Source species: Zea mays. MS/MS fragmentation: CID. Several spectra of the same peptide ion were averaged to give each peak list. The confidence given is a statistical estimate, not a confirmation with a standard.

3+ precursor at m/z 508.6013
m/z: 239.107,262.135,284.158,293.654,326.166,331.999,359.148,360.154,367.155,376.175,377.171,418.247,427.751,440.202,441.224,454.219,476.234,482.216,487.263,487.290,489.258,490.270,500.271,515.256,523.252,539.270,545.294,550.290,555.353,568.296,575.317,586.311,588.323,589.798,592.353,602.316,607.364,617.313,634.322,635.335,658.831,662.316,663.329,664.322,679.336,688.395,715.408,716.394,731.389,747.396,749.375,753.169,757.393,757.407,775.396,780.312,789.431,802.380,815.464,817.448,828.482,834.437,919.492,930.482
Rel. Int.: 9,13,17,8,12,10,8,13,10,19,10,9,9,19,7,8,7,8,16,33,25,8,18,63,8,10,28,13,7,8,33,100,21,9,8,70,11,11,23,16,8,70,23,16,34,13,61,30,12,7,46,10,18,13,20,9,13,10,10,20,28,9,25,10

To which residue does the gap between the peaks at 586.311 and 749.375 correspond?
The spacing comes out at 163.064. That corresponds to tyrosine (Y), residue mass 163.063.

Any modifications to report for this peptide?
No, none to report.

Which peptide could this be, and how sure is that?
HTYIFLYPLNDK
Probability: 99%

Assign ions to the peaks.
{"b2": 239.107, "y2": 262.135, "y5 2+": 293.654, "y3-NH3": 359.148, "y3": 376.175, "int(PLND)": 440.202, "a4": 487.263, "int(LYPL)": 487.290, "y4": 489.258, "y4 iso1": 490.270, "b4": 515.256, "y5-H2O": 568.296, "y5": 586.311, "y10-H2O 2+": 634.322, "b5": 662.316, "b5 iso1": 663.329, "b5 iso2": 664.322, "a6": 747.396, "y6": 749.375, "b6-H2O": 757.407, "b6": 775.396}

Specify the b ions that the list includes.
b2, b4, b5 and b6.

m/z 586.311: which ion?
The ion y5 gives the peak at m/z 586.311; it corresponds to the last 5 residues (PLNDK), charge 1+.